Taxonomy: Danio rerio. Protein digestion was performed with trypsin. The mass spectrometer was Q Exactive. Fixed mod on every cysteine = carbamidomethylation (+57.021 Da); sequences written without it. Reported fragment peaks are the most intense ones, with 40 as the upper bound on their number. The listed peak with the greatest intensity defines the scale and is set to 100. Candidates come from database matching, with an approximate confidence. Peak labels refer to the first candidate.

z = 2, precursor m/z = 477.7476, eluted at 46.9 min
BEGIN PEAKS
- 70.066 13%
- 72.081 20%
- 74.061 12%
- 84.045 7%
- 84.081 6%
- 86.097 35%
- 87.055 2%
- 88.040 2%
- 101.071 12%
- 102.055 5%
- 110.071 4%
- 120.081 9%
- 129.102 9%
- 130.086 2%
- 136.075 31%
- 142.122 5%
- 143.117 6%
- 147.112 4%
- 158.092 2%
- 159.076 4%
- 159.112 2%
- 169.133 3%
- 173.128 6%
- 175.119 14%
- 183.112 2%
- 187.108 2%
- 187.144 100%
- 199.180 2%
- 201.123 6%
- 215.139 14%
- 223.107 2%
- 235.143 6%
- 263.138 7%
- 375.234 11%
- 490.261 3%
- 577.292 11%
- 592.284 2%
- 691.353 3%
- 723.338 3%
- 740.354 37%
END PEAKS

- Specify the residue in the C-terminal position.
  R (arginine).

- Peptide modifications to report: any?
  No modification to report.

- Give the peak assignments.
  m/z 175.119: y1+ +R
m/z 375.234: y3+ +TV
m/z 490.261: y4+ +D
m/z 577.292: y5+ +S
m/z 740.354: y6+ +Y
m/z 215.139: b2+ +TI
m/z 158.092: y1-NH3+
m/z 74.061: a1+
m/z 187.144: a2+
m/z 173.128: int(TV-CO)
m/z 183.112: int(TV-H2O)
m/z 201.123: int(TV)
m/z 72.081: imm(V)
m/z 86.097: imm(L/I)
m/z 88.040: imm(D)
m/z 136.075: imm(Y)

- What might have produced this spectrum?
  * TIYSDTVR | 0.99

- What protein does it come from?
  Apolipoprotein C-II (apoc2, E9QEQ1), residues 70 to 77.

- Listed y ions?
  y1, y3, y4, y5 and y6.